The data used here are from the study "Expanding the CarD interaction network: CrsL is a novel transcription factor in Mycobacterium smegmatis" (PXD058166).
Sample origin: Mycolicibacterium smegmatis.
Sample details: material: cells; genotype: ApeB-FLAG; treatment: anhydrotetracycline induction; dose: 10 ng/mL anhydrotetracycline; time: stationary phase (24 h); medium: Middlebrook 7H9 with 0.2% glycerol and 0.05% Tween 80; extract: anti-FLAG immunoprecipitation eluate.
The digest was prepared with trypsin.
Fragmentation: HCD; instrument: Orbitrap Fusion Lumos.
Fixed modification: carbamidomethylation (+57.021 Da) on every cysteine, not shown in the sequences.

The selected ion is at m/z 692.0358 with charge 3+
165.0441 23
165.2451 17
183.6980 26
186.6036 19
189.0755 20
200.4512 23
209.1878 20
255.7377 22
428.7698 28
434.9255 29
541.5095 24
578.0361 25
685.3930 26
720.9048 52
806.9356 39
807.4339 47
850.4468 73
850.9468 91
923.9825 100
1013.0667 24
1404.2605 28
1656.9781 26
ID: AGVFSGDALADVDALLERVR
P(correct): 0.90
Alternative assignments: nothing close
Elemental formula: C90H148N26O30
Mass error: +0.0 ppm
Cleavages seen: 6 of 19
Fragment ions: 428.7698 y7(2+); 685.3930 y12(2+); 720.9048 y13(2+); 806.9356 y15(2+); 850.4468 y16(2+); 923.9825 y17(2+); 807.4339 y15(2+) iso1; 850.9468 y16(2+) iso1